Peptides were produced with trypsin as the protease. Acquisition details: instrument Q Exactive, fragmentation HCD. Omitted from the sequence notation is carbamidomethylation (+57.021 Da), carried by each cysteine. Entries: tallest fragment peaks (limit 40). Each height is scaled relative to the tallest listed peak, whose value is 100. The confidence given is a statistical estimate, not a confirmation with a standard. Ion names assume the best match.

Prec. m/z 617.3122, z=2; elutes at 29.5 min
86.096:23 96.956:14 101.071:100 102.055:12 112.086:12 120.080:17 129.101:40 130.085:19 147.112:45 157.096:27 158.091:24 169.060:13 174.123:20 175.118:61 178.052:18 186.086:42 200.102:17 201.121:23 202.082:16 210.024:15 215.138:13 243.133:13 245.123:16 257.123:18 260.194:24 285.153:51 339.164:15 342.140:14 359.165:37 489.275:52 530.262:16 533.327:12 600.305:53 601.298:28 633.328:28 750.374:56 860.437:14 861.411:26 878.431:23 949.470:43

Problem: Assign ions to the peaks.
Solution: Imm-L/I (86.096); Imm-Q (101.071); a2 (129.101); y1-NH3 (130.085); y1 (147.112); b2 (157.096); int. GQA (257.123); y2 (260.194); b3 (285.153); b4-NH3 (339.164); y10-H2O++ (530.262); y5 (533.327); y7 (750.374); y8-NH3 (861.411); y8 (878.431); y9 (949.470)

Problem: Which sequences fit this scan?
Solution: VGQAQGCSSVLK
Reliability: confident

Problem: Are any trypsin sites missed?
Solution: No missed cleavages.

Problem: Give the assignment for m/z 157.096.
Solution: That peak, m/z 157.096, is b2: the first 2 residues (VG), charge 1+.

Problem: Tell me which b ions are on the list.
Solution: b2 and b3.